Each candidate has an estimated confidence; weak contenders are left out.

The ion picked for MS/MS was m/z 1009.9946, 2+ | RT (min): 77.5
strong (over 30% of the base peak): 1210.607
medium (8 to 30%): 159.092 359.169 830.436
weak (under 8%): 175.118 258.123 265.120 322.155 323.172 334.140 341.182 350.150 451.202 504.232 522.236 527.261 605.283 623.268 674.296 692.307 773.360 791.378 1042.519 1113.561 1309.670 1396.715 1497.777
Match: TAWYTSVPAPDGVAAEVER - 0.80; or TAWYTSVPAPDGVAAEIDR - 0.10
Another sequence also explains some of the peaks.
Precursor neutral mass: 2017.975 Da
Fragment assignments under the best match: 1210.607 (y12), 159.092 (Imm-W), 830.436 (y8), 359.169 (b3), 1396.715 (y14), 1042.519 (y10), 1497.777 (y15), 1309.670 (y13), 522.236 (b4), 791.378 (b7-18), 258.123 (internal-AW), 175.118 (y1), 451.202 (internal-WYT), 350.150 (internal-WY), 605.283 (b5-18), 265.120 (internal-YT), 1113.561 (y11), 692.307 (b6-18), 504.232 (b4-18), 322.155 (internal-WY-28)

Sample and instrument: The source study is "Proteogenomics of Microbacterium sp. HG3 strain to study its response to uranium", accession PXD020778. Biological source: Microbacterium sp. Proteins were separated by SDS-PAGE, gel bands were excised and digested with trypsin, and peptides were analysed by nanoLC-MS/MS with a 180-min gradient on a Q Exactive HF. The digestion used trypsin. The measurements were made on Q Exactive HF.